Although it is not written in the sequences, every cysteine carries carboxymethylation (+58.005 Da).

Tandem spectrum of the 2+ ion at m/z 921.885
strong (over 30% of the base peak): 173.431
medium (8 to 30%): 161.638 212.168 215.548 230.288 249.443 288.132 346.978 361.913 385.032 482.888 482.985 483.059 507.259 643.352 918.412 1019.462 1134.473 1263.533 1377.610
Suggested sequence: ASFCLEDTNCPSGVQR
How sure: 0.90
Modified residues: only the fixed ones | Elemental formula: C74H115N21O30S2 | Intensity explained: 32% | Bonds covered: 5 of 15 | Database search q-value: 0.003 | Protein match: Lysyl oxidase homolog 4 (Loxl4, Q924C6) | Location: 640-655 | Protein's organism: Mus musculus | Observed mass: 1841.755 Da | Order taken from the database: A1-L5, N9-C10, P11-R16
Ion assignments: 288.132 -> b3-H2O | 643.352 -> y6 | 918.412 -> y8 | 1019.462 -> y9 | 1134.473 -> y10 | 1263.533 -> y11

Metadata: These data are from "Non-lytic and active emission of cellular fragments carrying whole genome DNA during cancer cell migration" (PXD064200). The specimen is from Mus musculus. The sample was digested using trypsin. Analysis was carried out on Orbitrap Fusion.